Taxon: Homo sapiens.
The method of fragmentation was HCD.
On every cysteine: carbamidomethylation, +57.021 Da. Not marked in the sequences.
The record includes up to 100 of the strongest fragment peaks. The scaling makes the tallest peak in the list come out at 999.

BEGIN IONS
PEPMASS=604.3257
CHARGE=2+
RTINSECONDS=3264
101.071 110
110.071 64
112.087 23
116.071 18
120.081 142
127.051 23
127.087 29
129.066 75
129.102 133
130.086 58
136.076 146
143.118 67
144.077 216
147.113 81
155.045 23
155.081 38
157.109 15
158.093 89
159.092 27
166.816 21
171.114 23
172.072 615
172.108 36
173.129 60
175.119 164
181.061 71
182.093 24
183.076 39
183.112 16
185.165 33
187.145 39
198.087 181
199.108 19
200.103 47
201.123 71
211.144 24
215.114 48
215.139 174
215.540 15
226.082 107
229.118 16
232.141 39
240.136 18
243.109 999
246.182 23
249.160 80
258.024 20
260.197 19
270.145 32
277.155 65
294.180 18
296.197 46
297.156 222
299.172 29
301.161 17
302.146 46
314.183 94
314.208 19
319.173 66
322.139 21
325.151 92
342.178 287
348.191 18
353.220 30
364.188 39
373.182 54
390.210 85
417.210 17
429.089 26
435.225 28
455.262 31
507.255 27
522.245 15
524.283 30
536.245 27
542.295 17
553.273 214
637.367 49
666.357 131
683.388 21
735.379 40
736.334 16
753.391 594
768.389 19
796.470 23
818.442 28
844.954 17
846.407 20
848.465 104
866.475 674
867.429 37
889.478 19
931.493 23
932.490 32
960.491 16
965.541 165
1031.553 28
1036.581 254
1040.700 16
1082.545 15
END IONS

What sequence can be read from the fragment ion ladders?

Taking the precursor at m/z 604.3257 with its charge of 2+, we get a neutral mass of 1206.637 Da.

y ions, from the C-terminus, starting at water plus a proton (19.018):
y1 175.119: +156.101 = R
y2 232.141: +57.022 = G
y3 319.173: +87.032 = S
y4 390.210: +71.037 = A
y5 553.273: +163.063 = Y
y6 666.357: +113.084 = L/I
y7 753.391: +87.034 = S
y8 866.475: +113.084 = L/I
y9 965.541: +99.066 = V
y10 1036.581: +71.040 = A
Whole peptide (MH+) minus the last y ion: 171.06 = a gap (could be G + N, in either order)

Beginning at a proton (1.007), read the b ions from the N-terminus:
b(n) 172.072: +171.065 = a gap (could be G + N, in either order)
b(n) 243.109: +71.037 = A
b(n) 342.178: +99.069 = V
b(n) 455.262: +113.084 = L/I
b(n) 542.295: +87.033 = S
b(n) 818.442: +276.147 = a gap (could be L/I + Y, in either order)
b(n) 889.478: +71.036 = A
Delta mass, final b ion to full peptide (MH+ minus water): 300.16 = residues not identified by this step

So far the sequence reads [gap 171.065]AVLSLYASGR, with masses in place of the unread parts. L is written for L/I.

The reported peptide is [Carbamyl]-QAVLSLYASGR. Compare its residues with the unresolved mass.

[Carbamyl]-Q weighs 171.064, for the gap of 171.065.
Peptide mass: 1206.636 Da (calculated).

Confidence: confident
Labelled peaks: b2 (243.109); y8 (866.475); b1 (172.072); y7 (753.391); b3 (342.178); y10 (1036.581); a1 (144.077); y5 (553.273); y9 (965.541); y1 (175.119); immonium Y (136.076); y6 (666.357); immonium Q (101.071); b2-NH3 (226.082); y8-H2O (848.465); a3 (314.183); b3-NH3 (325.151); y1-NH3 (158.093); y4 (390.210); internal-LY-CO (249.160); internal-LS (201.123); internal-AV-CO (143.118); y3 (319.173); internal-LY (277.155); internal-LS-CO (173.129); y4-NH3 (373.182); b6-H2O (637.367); a2 (215.114); internal-LSL-H2O (296.197); y3-NH3 (302.146); y7-H2O (735.379); internal-SLY (364.188); y2 (232.141); b4 (455.262); b5-H2O (524.283); internal-SLYA (435.225); b7 (818.442); y5-NH3 (536.245); immonium R-NH3 (112.087); internal-AV (171.114); internal-YAS (322.139); b8 (889.478); internal-LSL (314.208); internal-LYA (348.191); b5 (542.295); y3-H2O (301.161); internal-LS-H2O (183.112); y1-H2O (157.109)